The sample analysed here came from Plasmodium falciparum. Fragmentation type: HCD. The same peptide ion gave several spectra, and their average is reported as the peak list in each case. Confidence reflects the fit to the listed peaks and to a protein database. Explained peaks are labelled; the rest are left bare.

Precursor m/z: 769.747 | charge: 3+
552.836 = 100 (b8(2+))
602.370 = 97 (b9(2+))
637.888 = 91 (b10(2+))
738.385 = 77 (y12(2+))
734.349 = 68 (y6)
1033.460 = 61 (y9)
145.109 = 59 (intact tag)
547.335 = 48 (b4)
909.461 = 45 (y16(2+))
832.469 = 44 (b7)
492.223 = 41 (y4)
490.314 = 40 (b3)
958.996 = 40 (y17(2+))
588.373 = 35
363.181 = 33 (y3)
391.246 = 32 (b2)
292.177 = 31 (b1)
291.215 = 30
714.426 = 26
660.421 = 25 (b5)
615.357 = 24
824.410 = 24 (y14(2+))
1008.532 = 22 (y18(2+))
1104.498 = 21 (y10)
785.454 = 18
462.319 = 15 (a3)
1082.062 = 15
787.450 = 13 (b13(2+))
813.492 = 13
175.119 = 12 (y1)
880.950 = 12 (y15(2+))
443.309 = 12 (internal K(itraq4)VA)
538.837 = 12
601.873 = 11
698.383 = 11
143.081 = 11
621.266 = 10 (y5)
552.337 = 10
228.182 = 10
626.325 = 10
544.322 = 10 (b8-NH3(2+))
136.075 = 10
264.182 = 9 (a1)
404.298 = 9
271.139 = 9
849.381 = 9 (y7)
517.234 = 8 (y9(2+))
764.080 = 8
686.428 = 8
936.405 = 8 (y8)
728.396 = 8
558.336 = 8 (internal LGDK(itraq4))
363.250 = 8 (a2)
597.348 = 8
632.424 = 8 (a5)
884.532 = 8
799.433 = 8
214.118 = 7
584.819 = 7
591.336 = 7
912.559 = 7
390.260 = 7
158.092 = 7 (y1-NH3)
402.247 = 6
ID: (itraq4)-FVVGLGDK(itraq4)VAPSDIEEGMR (prob. 0.99)
Modified residues: an iTRAQ 4-plex tag on the N-terminus and an iTRAQ 4-plex tag on K8 | Monoisotopic mass: 2306.2184 Da | Share of listed intensity explained: 76% | Residues whose order the peaks leave open: G6-D7, G17-M18